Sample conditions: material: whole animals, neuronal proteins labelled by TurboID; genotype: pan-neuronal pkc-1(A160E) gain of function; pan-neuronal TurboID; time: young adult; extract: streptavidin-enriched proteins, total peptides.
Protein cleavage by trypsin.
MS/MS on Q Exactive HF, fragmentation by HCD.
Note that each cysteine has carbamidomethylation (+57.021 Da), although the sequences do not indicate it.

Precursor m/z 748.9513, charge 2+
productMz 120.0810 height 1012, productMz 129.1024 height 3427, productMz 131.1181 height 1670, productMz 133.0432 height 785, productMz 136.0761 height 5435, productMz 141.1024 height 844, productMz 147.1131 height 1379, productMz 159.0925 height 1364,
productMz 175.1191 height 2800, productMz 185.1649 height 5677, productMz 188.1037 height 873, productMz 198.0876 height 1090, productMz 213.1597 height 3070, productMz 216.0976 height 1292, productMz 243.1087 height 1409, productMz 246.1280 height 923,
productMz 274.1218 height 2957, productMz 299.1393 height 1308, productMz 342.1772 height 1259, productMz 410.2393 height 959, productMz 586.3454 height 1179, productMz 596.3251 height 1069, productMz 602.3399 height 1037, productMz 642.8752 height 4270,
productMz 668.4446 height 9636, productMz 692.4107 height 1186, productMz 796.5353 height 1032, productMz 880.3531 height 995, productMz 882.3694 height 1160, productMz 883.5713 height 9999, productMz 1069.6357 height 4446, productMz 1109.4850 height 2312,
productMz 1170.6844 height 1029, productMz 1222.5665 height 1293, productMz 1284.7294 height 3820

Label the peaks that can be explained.
175.1191: y1 +R, 668.4446: y6, 796.5353: y7 +K, 883.5713: y8 +S, 1069.6357: y9 +W, 1170.6844: y10 +T, 1284.7294: y11 +N, 642.8752: y11 2+, 692.4107: y12 2+ +V, 213.1597: b2 +LV, 410.2393: b4-H2O, 596.3251: b5-H2O, 185.1649: a2, 188.1037: internal NT-CO, 198.0876: internal NT-H2O, 216.0976: internal NT, 159.0925: immonium W

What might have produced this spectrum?
LVNTWSKPIIIGR
Posterior probability: 99%

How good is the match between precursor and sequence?
The deviation from the calculated m/z of 748.9510 is +0.4 ppm.

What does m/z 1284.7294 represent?
Identity of m/z 1284.7294: y11 - the last 11 residues (NTWSKPIIIGR), charge 1+.

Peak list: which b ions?
b2.

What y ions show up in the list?
y1, y6, y7, y8, y9, y10, y11 and y12.